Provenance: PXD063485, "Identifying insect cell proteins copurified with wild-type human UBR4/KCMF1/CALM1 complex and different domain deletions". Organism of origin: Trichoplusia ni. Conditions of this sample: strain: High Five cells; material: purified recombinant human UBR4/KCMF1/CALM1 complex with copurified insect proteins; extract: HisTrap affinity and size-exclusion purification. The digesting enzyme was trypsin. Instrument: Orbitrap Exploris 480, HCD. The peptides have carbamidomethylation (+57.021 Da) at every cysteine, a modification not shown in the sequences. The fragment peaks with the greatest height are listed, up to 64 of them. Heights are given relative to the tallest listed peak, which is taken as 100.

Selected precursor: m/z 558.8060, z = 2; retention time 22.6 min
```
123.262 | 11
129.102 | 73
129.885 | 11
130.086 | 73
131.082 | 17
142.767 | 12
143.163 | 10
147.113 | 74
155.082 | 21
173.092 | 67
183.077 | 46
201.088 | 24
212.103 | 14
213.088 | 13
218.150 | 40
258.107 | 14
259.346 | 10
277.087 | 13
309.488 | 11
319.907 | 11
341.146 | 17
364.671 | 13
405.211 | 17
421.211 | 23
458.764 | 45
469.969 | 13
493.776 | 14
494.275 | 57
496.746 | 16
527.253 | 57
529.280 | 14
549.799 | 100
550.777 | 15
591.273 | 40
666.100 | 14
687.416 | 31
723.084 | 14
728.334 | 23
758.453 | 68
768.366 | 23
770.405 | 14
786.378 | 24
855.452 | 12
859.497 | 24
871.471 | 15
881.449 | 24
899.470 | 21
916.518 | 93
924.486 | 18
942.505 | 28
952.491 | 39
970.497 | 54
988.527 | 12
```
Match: EAGTAARELAK (confidence 99%)
Chemical formula: C46H81N15O17 | Calculated mass: 1115.5935 Da | Precursor mass error: +3.5 ppm | Intensity explained: 68% | Bond coverage: 8 of 10 | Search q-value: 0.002 | Source protein: Structural maintenance of chromosomes protein (LOC113502179, A0A7E5WFC3) | Residues: 281-291
Fragment matches:
147.113  y1
218.150  y2
687.416  y6
758.453  y7
859.497  y8
916.518  y9
458.764  y9(2+)
494.275  y10(2+)
201.088  b2
258.107  b3
786.378  b8
899.470  b9
970.497  b10
129.102  y1-H2O
130.086  y1-NH3
183.077  b2-H2O
341.146  b4-H2O
768.366  b8-H2O
881.449  b9-H2O
952.491  b10-H2O
173.092  a2
942.505  a10
549.799  prec-H2O(2+)